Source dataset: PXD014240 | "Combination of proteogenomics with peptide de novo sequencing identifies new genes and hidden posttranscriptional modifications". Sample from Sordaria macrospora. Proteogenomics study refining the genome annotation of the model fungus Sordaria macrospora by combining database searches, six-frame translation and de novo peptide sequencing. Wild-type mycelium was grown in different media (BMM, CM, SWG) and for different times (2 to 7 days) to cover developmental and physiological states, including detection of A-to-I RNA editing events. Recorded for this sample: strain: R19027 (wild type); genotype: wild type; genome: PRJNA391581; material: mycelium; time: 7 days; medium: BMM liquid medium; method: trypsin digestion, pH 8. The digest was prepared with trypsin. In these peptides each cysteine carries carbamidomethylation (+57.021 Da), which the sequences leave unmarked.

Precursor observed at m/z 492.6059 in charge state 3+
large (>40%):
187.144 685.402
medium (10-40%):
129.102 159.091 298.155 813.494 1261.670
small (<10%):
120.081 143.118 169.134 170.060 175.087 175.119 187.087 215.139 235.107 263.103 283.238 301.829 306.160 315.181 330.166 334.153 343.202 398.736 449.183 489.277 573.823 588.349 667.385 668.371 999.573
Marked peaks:
  120.081 Imm-F
  159.091 Imm-W
  175.119 y_1
  187.144 a_2
  215.139 b_2
  235.107 internal DF-CO
  263.103 internal DF
  306.160 internal FW-CO
  315.181 internal WK
  330.166 b_3
  334.153 internal FW
  343.202 y_6(2+)
  398.736 y_7-NH3(2+)
  449.183 internal DFW
  489.277 y_4
  573.823 y_9(2+)
  588.349 y_5
  667.385 y_6-H2O
  668.371 y_6-NH3
  685.402 y_6
  813.494 y_7
  999.573 y_8
  1261.670 y_10
Rank 1: TIDFWKPVSNIR
Match probability: 0.99
Could also be: none in contention
Modifications: none
Chemical formula: C69H106N18O18
Calculated monoisotopic mass: 1474.7932 Da
Error: +1.8 ppm
Bonds covered: 8 of 11
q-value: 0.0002
Protein's organism: Sordaria macrospora
Precursor neutral mass: 1474.796 Da
Order taken from the database: T1-I2, S9-I11